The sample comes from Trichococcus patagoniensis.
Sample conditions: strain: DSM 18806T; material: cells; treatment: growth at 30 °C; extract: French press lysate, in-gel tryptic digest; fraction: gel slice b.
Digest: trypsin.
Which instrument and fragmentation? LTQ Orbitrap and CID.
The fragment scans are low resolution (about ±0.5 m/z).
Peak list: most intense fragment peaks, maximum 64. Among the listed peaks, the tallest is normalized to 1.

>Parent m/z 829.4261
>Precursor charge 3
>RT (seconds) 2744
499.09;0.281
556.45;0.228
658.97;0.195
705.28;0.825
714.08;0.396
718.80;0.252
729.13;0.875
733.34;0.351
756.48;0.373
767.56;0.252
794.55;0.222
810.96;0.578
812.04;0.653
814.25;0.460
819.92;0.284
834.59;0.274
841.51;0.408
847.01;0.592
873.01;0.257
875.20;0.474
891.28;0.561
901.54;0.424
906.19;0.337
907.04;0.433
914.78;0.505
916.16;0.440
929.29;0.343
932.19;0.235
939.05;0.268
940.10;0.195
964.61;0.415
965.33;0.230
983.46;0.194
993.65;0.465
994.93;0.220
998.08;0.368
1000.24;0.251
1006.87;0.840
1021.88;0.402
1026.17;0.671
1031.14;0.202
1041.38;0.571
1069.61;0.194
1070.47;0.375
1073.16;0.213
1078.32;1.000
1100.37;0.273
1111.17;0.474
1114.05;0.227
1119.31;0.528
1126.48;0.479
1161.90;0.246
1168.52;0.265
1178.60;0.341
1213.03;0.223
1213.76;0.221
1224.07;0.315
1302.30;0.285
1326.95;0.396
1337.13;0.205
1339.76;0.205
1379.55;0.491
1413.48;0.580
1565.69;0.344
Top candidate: MVDGAALAPDAVILANGDSPIFNSK
Confidence in the match: good, 90%
PTMs: none
Molecular formula: C109H176N28O36S
Calculated monoisotopic mass: 2485.2523 Da
Mass error: +1.7 ppm
Backbone bonds with an ion: 8 of 24
Protein match: Lipid II isoglutaminyl synthase (glutamine-hydrolyzing) subunit MurT (murT, A0A2T5IN84)
Taxon: Trichococcus patagoniensis
Residues the ladder does not order: V2-A5, A6-L7, P9-V12, I13-A15, N16-G17, D18-S19, P20-K25
Marked peaks: 705.28 -> y6; 907.04 -> y8; 1078.32 -> y10; 914.78 -> y18 2+; 1006.87 -> y20 2+; 1178.60 -> y24 2+; 729.13 -> b8; 1111.17 -> b12; 556.45 -> b12 2+; 891.28 -> b19 2+